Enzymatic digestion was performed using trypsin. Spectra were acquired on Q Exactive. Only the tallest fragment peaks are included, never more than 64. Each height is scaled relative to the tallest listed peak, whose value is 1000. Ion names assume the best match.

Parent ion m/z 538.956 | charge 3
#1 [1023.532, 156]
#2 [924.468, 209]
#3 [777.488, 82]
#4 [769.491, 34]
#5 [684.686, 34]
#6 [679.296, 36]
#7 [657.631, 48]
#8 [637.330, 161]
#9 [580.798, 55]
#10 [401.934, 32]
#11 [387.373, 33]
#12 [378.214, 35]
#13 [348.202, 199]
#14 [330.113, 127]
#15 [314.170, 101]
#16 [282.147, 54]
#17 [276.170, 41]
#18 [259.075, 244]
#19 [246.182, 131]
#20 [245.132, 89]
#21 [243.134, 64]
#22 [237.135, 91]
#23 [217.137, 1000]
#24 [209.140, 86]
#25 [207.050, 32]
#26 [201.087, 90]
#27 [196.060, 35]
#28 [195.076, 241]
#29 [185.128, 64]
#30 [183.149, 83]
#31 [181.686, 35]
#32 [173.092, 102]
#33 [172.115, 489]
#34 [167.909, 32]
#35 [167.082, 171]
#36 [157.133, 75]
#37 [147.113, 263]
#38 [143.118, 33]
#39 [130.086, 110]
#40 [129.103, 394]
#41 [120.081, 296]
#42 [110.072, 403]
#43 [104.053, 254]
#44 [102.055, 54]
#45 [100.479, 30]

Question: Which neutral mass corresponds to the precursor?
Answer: Mass (neutral) 1613.846 Da, computed as (m/z − 1.00728) × 3.

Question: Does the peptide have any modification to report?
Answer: Modifications to report: none.

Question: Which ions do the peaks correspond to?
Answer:
  147.113 y1 +K
  246.182 y2 +V
  924.468 y8
  1023.532 y9 +V
  580.798 y10++ +H
  245.132 b2 +ML
  129.103 y1-H2O
  130.086 y1-NH3
  217.137 a2
  209.140 internal HV-CO
  237.135 internal HV
  348.202 internal PLH
  102.055 immonium E
  104.053 immonium M
  110.072 immonium H
  120.081 immonium F

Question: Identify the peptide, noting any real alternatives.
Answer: MLPLHVSSLDFEVK [99%]